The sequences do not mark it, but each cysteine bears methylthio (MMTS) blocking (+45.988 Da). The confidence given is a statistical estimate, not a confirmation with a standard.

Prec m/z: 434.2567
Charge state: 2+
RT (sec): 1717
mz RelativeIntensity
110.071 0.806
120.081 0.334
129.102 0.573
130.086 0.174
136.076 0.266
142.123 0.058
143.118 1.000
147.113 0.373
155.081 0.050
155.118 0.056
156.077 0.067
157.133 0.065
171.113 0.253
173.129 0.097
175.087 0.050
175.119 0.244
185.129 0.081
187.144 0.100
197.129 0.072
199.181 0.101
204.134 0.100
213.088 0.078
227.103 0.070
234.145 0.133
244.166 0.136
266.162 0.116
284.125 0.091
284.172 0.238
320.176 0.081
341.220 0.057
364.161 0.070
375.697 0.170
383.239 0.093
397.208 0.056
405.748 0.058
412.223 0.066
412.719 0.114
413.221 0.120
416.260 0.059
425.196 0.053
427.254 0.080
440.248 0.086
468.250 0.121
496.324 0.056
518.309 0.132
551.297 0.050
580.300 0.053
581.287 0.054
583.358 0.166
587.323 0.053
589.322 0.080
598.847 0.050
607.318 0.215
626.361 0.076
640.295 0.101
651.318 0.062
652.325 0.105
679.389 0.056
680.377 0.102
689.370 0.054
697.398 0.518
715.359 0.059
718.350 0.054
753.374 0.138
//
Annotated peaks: 147.113 = y1 +K | 284.172 = y2 +H | 383.239 = y3 +V | 496.324 = y4 +L | 583.358 = y5 +S | 697.398 = y6 +N | 405.748 = y7++ +L | 171.113 = b2 +GL | 129.102 = y1-H2O | 130.086 = y1-NH3 | 266.162 = y2-H2O | 679.389 = y6-H2O | 680.377 = y6-NH3 | 468.250 = b5-NH3 | 143.118 = a2 | 110.071 = imm. H
Interpretation: GLNSLVHK
Reliability: 99%
Modified residues: none
Molecular formula: C38H66N12O11
Calculated monoisotopic mass: 866.4974 Da
Error: +1.7 ppm
Cleavages seen: 7 of 7
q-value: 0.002

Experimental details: The sample under study is from Rattus norvegicus. Experimental condition: strain: BXH6 recombinant inbred; material: liver; genotype: Tuft1 nonsense mutant. enzyme=trypsin. MS2 spectra: HCD, acquired on Orbitrap Exploris 480.